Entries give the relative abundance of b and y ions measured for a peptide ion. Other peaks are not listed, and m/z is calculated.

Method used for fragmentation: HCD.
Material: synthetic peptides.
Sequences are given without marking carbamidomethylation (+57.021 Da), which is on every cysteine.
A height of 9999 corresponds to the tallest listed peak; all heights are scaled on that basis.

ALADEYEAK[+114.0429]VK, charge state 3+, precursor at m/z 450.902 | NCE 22
moz: 147.113; relInt: 2099; id: y1 | moz: 185.128; relInt: 4299; id: b2 | moz: 246.181; relInt: 1700; id: y2 |
moz: 256.166; relInt: 600; id: b3 | moz: 280.182; relInt: 500; id: y4(2+) | moz: 371.193; relInt: 500; id: b4 |
moz: 426.235; relInt: 900; id: y6(2+) | moz: 488.319; relInt: 2400; id: y3 | moz: 490.756; relInt: 1100; id: y7(2+) |
moz: 500.235; relInt: 1200; id: b5 | moz: 548.269; relInt: 1400; id: y8(2+) | moz: 559.356; relInt: 6201; id: y4 |
moz: 583.788; relInt: 9999; id: y9(2+) | moz: 640.330; relInt: 1100; id: y10(2+) | moz: 663.298; relInt: 1700; id: b6 |
moz: 688.399; relInt: 4299; id: y5 | moz: 792.341; relInt: 1000; id: b7 | moz: 851.462; relInt: 3100; id: y6 |
moz: 980.505; relInt: 1000; id: y7 | moz: 1095.532; relInt: 400; id: y8

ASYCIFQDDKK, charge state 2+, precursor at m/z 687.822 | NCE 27
moz: 147.113; relInt: 1100; id: y1 | moz: 159.076; relInt: 800; id: b2 | moz: 275.208; relInt: 3701; id: y2 |
moz: 322.140; relInt: 600; id: b3 | moz: 390.235; relInt: 1100; id: y3 | moz: 482.170; relInt: 2199; id: b4 |
moz: 505.262; relInt: 2199; id: y4 | moz: 527.255; relInt: 3501; id: y8(2+) | moz: 595.254; relInt: 1300; id: b5 |
moz: 608.787; relInt: 9701; id: y9(2+) | moz: 633.320; relInt: 2500; id: y5 | moz: 652.303; relInt: 4799; id: y10(2+) |
moz: 742.323; relInt: 600; id: b6 | moz: 780.389; relInt: 9999; id: y6 | moz: 870.381; relInt: 300; id: b7 |
moz: 893.473; relInt: 6401; id: y7 | moz: 985.408; relInt: 500; id: b8 | moz: 1053.503; relInt: 6098; id: y8 |
moz: 1100.435; relInt: 1000; id: b9 | moz: 1216.567; relInt: 1500; id: y9 | moz: 1228.530; relInt: 200; id: b10

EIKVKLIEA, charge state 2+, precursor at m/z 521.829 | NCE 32
moz: 219.098; relInt: 5751; id: y2 | moz: 243.134; relInt: 5248; id: b2 | moz: 332.182; relInt: 1750; id: y3 |
moz: 371.229; relInt: 750; id: b3 | moz: 400.766; relInt: 6000; id: y7(2+) | moz: 412.784; relInt: 750; id: b7(2+) |
moz: 457.308; relInt: 3750; id: y8(2+) | moz: 470.297; relInt: 1999; id: b4 | moz: 477.305; relInt: 4250; id: b8(2+) |
moz: 573.361; relInt: 5248; id: y5 | moz: 598.392; relInt: 1000; id: b5 | moz: 672.429; relInt: 6747; id: y6 |
moz: 711.476; relInt: 6000; id: b6 | moz: 800.524; relInt: 9999; id: y7 | moz: 824.560; relInt: 3249; id: b7 |
moz: 953.603; relInt: 500; id: b8

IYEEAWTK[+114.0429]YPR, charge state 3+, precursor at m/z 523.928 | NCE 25
moz: 175.119; relInt: 1300; id: y1 | moz: 272.172; relInt: 4299; id: y2 | moz: 277.155; relInt: 3601; id: b2 |
moz: 339.190; relInt: 1400; id: y4(2+) | moz: 389.714; relInt: 2600; id: y5(2+) | moz: 406.197; relInt: 800; id: b3 |
moz: 435.235; relInt: 6201; id: y3 | moz: 482.754; relInt: 1999; id: y6(2+) | moz: 518.272; relInt: 3899; id: y7(2+) |
moz: 582.793; relInt: 1000; id: y8(2+) | moz: 606.277; relInt: 700; id: b5 | moz: 647.315; relInt: 5400; id: y9(2+) |
moz: 677.373; relInt: 5800; id: y4 | moz: 728.846; relInt: 9999; id: y10(2+) | moz: 778.421; relInt: 8598; id: y5 |
moz: 792.356; relInt: 700; id: b6 | moz: 964.500; relInt: 3899; id: y6 | moz: 1035.537; relInt: 1999; id: y7 |
moz: 1164.580; relInt: 800; id: y8

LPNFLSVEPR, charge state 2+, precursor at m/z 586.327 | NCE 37
moz: 175.119; relInt: 1000; id: y1 | moz: 211.144; relInt: 1100; id: b2 | moz: 272.172; relInt: 9999; id: y2 |
moz: 325.187; relInt: 1100; id: b3 | moz: 401.214; relInt: 900; id: y3 | moz: 472.255; relInt: 1100; id: b4 |
moz: 500.283; relInt: 1600; id: y4 | moz: 529.785; relInt: 1000; id: y9(2+) | moz: 587.315; relInt: 9701; id: y5 |
moz: 700.399; relInt: 6899; id: y6 | moz: 847.467; relInt: 5698; id: y7 | moz: 961.510; relInt: 7001; id: y8 |
moz: 1058.563; relInt: 1300; id: y9

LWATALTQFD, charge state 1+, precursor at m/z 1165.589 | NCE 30
moz: 134.045; relInt: 1200; id: y1 | moz: 281.113; relInt: 1700; id: y2 | moz: 300.171; relInt: 8100; id: b2 |
moz: 371.208; relInt: 5000; id: b3 | moz: 409.172; relInt: 1800; id: y3 | moz: 472.255; relInt: 4799; id: b4 |
moz: 510.219; relInt: 1899; id: y4 | moz: 543.293; relInt: 9999; id: b5 | moz: 623.304; relInt: 700; id: y5 |
moz: 656.377; relInt: 5600; id: b6 | moz: 757.424; relInt: 2500; id: b7 | moz: 885.483; relInt: 1000; id: b8 |
moz: 1032.551; relInt: 700; id: b9

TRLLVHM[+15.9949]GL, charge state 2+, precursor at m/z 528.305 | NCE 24
moz: 258.156; relInt: 555; id: b2 | moz: 336.159; relInt: 4443; id: y3 | moz: 360.729; relInt: 2500; id: b6(2+) |
moz: 434.247; relInt: 9999; id: b7(2+) | moz: 462.758; relInt: 3610; id: b8(2+) | moz: 473.218; relInt: 4167; id: y4 |
moz: 484.324; relInt: 1389; id: b4 | moz: 572.286; relInt: 833; id: y5 | moz: 583.393; relInt: 5000; id: b5 |
moz: 720.452; relInt: 6113; id: b6 | moz: 798.454; relInt: 555; id: y7

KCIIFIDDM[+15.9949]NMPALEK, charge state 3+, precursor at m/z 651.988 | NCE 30
moz: 147.113; relInt: 1500; id: y1 | moz: 276.155; relInt: 1500; id: y2 | moz: 279.168; relInt: 500; id: y5(2+) |
moz: 289.133; relInt: 400; id: b2 | moz: 389.239; relInt: 1200; id: y3 | moz: 402.217; relInt: 900; id: b3 |
moz: 460.277; relInt: 600; id: y4 | moz: 475.228; relInt: 500; id: y8(2+) | moz: 503.257; relInt: 100; id: b8(2+) |
moz: 515.301; relInt: 2600; id: b4 | moz: 532.741; relInt: 100; id: y9(2+) | moz: 557.329; relInt: 9999; id: y5 |
moz: 576.775; relInt: 200; id: b9(2+) | moz: 633.797; relInt: 100; id: b10(2+) | moz: 646.797; relInt: 200; id: y11(2+) |
moz: 662.369; relInt: 4499; id: b5 | moz: 688.370; relInt: 2099; id: y6 | moz: 699.317; relInt: 300; id: b11(2+) |
moz: 775.453; relInt: 1800; id: b6 | moz: 802.413; relInt: 2700; id: y7 | moz: 890.480; relInt: 1200; id: b7 |
moz: 949.448; relInt: 400; id: y8 | moz: 1005.507; relInt: 1400; id: b8 | moz: 1064.475; relInt: 600; id: y9 |
moz: 1152.543; relInt: 300; id: b9 | moz: 1179.502; relInt: 1100; id: y10 | moz: 1266.586; relInt: 300; id: b10

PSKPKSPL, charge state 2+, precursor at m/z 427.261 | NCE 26
moz: 132.102; relInt: 500; id: y1 | moz: 185.092; relInt: 3701; id: b2 | moz: 229.155; relInt: 9599; id: y2 |
moz: 269.671; relInt: 200; id: b5(2+) | moz: 313.187; relInt: 5097; id: b3 | moz: 316.187; relInt: 3200; id: y3 |
moz: 335.218; relInt: 1000; id: y6(2+) | moz: 361.713; relInt: 3100; id: b7(2+) | moz: 378.734; relInt: 1700; id: y7(2+) |
moz: 410.240; relInt: 600; id: b4 | moz: 444.282; relInt: 500; id: y4 | moz: 538.335; relInt: 2099; id: b5 |
moz: 541.334; relInt: 9999; id: y5 | moz: 625.367; relInt: 4399; id: b6 | moz: 669.429; relInt: 4199; id: y6 |
moz: 756.461; relInt: 8500; id: y7